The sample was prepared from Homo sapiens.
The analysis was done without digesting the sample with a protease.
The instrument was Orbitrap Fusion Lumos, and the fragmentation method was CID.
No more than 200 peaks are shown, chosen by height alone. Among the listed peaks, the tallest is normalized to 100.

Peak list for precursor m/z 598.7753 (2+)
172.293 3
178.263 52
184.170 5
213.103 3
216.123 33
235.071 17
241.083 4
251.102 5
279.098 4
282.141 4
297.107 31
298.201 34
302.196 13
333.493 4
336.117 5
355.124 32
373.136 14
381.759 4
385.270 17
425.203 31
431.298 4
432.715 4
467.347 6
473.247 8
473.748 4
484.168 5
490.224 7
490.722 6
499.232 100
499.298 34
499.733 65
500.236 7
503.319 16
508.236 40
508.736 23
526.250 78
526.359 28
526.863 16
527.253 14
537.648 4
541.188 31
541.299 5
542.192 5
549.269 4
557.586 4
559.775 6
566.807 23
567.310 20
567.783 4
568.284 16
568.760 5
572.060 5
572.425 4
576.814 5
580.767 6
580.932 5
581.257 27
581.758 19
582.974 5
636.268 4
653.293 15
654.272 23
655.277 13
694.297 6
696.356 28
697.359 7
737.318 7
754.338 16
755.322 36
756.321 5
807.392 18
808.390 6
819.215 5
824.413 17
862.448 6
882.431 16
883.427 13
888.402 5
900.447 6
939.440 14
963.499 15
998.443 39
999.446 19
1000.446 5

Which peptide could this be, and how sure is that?
QEDQGLTKDY (confident)

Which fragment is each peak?
241.08: b2-NH3
279.10: y2-H2O
297.11: y2
355.12: b3-H2O
373.14: b3
425.20: y3
484.17: b4-NH3
499.23: b9-H2O++
499.73: b9-H2O++ iso1
500.24: b9-H2O++ iso2
508.24: b9++
508.74: b9++ iso1
526.25: y4
527.25: y4 iso1
541.19: b5-NH3
542.19: b5-NH3 iso1
653.29: b6-H2O
654.27: b6-NH3
655.28: b6-NH3 iso1
696.36: y6
697.36: y6 iso1
754.34: b7-H2O
755.32: b7-NH3
756.32: b7-NH3 iso1
807.39: y7-NH3
808.39: y7-NH3 iso1
824.41: y7
882.43: b8-H2O
883.43: b8-H2O iso1
900.45: b8
939.44: y8
998.44: b9-NH3
999.45: b9-NH3 iso1
1000.45: b9-NH3 iso2

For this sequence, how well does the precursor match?
The theoretical m/z is 598.7751, which gives an error of +0.3 ppm.